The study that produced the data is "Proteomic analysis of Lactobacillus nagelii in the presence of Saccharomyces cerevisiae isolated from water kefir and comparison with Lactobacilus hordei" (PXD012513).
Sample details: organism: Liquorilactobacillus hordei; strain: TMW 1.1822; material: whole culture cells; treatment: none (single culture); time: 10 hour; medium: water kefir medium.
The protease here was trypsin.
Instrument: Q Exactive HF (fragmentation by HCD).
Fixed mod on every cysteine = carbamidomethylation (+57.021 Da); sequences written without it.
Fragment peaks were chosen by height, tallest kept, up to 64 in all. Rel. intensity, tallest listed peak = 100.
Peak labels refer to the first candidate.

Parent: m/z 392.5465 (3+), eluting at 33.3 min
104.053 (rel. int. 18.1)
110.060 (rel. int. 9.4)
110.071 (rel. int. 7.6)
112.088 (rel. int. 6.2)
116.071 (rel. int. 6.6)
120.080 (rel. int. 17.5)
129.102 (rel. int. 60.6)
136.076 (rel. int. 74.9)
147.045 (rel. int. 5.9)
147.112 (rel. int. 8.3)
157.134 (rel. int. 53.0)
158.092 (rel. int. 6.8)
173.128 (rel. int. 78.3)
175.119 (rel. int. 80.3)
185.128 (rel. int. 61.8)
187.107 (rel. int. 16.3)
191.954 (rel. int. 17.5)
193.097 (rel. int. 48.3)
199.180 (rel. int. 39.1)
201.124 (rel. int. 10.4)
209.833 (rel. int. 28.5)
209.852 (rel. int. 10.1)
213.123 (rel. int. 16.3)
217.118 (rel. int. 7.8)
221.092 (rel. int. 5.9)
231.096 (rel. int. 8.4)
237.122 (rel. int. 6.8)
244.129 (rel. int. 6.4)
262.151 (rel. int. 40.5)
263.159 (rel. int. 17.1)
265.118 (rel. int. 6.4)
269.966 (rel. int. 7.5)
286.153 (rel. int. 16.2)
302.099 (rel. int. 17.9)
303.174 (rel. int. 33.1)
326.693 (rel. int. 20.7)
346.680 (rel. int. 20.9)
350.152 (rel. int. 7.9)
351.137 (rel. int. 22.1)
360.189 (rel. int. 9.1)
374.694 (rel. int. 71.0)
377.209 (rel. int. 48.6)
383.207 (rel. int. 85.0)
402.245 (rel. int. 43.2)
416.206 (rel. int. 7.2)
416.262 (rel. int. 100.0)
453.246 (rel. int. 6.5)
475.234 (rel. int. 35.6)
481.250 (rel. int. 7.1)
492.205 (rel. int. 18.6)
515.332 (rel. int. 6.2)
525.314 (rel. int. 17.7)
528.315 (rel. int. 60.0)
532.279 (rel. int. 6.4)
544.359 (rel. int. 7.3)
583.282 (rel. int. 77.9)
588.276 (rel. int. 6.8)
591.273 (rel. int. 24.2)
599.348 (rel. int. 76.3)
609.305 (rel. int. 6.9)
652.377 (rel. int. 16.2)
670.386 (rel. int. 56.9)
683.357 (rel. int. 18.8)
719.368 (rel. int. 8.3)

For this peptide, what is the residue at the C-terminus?
It is arginine (R).

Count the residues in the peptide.
10 residues in total.

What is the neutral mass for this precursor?
That works out to 1174.618 Da: (m/z − 1.00728) × 3.

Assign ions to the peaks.
112.088: imm R-NH3; 158.092: y1-NH3; 175.119: y1; 199.180: a2; 262.151: y2; 360.189: y6 2+; 475.234: y8 2+; 492.205: y4; 591.273: y5; 719.368: y6

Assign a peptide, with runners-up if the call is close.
{"LITEKVDDSR": "99%"}

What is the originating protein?
Ion transporter (BSQ49_08800, A0A3S6QQG0, Liquorilactobacillus hordei), residues 395 to 404.

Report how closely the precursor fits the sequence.
Theoretical m/z 392.5471; mass error -1.4 ppm.

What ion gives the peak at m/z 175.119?
The signal at m/z 175.119 corresponds to y1, namely the last residue (R), charge 1+.

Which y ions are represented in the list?
y1, y2, y4, y5, y6 and y8.